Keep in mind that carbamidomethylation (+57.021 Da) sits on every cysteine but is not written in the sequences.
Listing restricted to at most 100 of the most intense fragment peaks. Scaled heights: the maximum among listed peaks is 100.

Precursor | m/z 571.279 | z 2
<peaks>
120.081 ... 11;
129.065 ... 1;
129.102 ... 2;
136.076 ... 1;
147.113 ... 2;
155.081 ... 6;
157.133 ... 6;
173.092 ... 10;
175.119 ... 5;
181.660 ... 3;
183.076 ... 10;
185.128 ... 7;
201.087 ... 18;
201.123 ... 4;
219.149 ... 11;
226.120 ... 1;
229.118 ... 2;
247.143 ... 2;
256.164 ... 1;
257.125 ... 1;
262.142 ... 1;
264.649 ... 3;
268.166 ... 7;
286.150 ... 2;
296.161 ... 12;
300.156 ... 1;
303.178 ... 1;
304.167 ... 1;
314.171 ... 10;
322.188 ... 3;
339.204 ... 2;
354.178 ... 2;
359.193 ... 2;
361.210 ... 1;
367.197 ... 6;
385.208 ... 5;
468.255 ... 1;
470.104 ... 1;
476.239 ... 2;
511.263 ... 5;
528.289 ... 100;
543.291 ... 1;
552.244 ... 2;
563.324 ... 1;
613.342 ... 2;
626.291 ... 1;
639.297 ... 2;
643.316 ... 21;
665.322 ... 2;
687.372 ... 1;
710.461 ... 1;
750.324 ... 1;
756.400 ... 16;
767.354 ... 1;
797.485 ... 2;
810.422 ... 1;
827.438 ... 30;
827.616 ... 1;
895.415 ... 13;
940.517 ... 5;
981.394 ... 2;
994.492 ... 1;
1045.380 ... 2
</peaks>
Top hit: FVGAQYDVDK, 90%
Molecular formula: C52H76N12O17
Calculated monoisotopic mass: 1140.5451 Da
Share of listed intensity explained: 14%
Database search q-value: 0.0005
Protein: Putative ligase Rv1013 (pks16, O05598)
Residues: 185-194
Organism: Mycobacterium tuberculosis
Measured neutral mass: 1140.543 Da
Peptide ends: one end was not made by the enzyme
Residues the ladder does not order: none
Identified fragments:
120.081,immonium F
129.102,y1-H2O
136.076,immonium Y
147.113,y1
219.149,a2
247.143,b2
262.142,y2
286.150,b3-H2O
304.167,b3
361.210,y3
476.239,y4
639.297,y5
750.324,y6-NH3
767.354,y6
895.415,y8
994.492,y9

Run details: Taxonomy: Mycobacterium tuberculosis H37Rv. Enzyme used for proteolysis: trypsin. Instrument of acquisition: Orbitrap Eclipse.